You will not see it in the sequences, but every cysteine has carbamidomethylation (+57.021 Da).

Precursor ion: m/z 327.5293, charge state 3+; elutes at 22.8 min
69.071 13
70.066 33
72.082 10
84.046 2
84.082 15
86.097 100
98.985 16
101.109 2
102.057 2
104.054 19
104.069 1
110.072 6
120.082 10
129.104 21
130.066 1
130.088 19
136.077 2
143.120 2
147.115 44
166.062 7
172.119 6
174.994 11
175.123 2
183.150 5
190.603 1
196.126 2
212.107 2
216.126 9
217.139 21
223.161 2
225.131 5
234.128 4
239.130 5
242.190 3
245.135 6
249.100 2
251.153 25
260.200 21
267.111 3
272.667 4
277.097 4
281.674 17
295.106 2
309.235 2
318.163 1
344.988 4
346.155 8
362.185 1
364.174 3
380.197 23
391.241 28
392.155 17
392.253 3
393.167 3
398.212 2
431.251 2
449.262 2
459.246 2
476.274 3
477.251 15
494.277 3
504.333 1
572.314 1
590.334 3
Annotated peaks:
147.115 y1
260.200 y2
391.241 y3
196.126 y3++
504.333 y4
251.153 b2
380.197 b3
190.603 b3++
477.251 b4
239.130 b4++
590.334 b5
129.104 y1-H2O
130.088 y1-NH3
242.190 y2-H2O
362.185 b3-H2O
459.246 b4-H2O
223.161 a2
217.139 internal-IM-CO
245.135 internal-IM
249.100 internal-HE-H2O
267.111 internal-HE
70.066 imm(P)
84.046 imm(E-H2O)
84.082 imm(K-NH3)
86.097 imm(L/I)
101.109 imm(K)
102.057 imm(E)
104.054 imm(M)
110.072 imm(H)
Peptide: IHEPIMLK [firm, 99%]
Calculated mass: 979.5525 Da; Matched intensity: 70%; Protein match: Eukaryotic translation initiation factor 3 subunit A (EIF3A, Q14152); Residues: 46-53; Protein's organism: Homo sapiens; Residues the ladder does not order: I1-H2

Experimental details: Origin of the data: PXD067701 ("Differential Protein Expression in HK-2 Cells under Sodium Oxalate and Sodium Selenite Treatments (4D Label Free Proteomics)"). The sample was taken from Homo sapiens. Conditions of this sample: strain: HK-2; material: cells. The enzyme used for digestion was trypsin. How were the spectra acquired? On Q Exactive, using HCD.